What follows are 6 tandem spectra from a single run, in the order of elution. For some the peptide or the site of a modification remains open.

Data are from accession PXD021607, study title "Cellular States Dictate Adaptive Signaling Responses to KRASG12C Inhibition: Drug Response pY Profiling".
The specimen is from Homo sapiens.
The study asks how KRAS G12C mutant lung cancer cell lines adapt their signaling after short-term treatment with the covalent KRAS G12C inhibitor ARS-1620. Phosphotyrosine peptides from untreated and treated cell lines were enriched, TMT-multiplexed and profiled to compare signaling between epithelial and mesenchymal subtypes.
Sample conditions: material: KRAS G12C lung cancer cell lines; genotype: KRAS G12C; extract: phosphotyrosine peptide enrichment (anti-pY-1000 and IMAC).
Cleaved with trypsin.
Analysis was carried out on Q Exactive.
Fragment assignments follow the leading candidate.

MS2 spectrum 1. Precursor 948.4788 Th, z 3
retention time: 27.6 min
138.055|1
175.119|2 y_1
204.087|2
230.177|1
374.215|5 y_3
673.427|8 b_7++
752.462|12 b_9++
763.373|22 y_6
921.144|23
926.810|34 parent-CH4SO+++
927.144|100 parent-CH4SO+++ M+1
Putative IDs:
1. [TMT6plex]-SK[TMT6plex]AGK[TMT6plex]GESAGY[Phospho]M[Oxidation]EPYEAQR with an M+1 precursor - 0.85
2. none of these - 0.15
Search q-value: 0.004; Residues the ladder does not order: S1-E7, S8-A9, G10-E13, P14-E16, A17-Q18

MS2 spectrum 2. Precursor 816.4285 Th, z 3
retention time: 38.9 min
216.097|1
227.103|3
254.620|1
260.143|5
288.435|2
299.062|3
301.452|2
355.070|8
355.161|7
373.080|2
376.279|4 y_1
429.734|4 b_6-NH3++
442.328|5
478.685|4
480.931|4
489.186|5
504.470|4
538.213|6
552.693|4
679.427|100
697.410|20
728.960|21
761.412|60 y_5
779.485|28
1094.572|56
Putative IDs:
1. [TMT6plex]-N[Deamidated]FGGRLQGEVAYYAPC[Carbamidomethyl]GK[TMT6plex] with an M+1 precursor - 0.25
2. [TMT6plex]-NFGGRLQ[Deamidated]GEVAYYAPC[Carbamidomethyl]GK[TMT6plex] with an M+1 precursor - 0.05
3. none of these - 0.70

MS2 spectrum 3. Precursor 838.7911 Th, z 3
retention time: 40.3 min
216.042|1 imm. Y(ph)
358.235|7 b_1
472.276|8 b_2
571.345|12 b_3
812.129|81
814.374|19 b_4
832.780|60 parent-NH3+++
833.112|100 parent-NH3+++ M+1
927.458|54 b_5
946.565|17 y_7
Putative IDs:
1. [TMT6plex]-QNVY[Phospho]IPGSNATLTNAAGK[TMT6plex]R with an M+1 precursor - 0.85
2. none of these - 0.15
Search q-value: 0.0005; Residues the ladder does not order: P6-L12, T13-R19

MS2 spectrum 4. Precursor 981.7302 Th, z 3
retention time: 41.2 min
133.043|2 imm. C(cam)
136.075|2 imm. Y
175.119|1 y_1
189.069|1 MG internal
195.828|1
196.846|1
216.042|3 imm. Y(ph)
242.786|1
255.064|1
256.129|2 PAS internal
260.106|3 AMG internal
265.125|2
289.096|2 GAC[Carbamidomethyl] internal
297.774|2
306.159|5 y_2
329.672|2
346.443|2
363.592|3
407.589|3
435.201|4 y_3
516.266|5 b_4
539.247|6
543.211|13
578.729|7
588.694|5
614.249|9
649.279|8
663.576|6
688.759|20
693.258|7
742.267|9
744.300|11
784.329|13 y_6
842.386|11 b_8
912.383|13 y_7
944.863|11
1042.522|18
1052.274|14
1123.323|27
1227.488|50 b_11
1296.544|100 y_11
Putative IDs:
1. [TMT6plex]-DGGGPGGDY[Phospho]AAMGAC[Carbamidomethyl]PASEQGYEEMR with an M+1 precursor - 0.90
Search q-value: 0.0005; Residues the ladder does not order: D1-G4, P5-D8, Y9-A11, M12-C15, P16-E19, G21-E23

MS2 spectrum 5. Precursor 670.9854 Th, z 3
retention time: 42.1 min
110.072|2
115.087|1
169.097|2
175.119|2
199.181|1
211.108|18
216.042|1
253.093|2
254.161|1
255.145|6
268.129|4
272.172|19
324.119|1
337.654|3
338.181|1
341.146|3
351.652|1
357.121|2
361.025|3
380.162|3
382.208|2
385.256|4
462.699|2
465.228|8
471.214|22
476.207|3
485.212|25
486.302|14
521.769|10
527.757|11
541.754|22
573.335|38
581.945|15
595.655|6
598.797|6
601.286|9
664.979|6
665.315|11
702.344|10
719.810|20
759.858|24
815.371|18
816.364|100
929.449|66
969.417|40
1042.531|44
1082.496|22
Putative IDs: no reliable match

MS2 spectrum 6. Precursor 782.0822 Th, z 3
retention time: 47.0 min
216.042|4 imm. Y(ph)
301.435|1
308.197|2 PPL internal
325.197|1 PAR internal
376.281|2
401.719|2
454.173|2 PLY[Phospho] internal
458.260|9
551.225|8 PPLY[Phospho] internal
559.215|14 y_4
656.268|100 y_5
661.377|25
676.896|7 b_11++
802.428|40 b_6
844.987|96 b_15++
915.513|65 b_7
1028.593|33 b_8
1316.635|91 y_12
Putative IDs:
1. [TMT6plex]-VSSQGNLIPARPAPAPPLY[Phospho]S - 0.90
Error: +2.4 ppm; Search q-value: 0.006; Residues the ladder does not order: V1-N6, P9-R11, P12-A15, P17-S20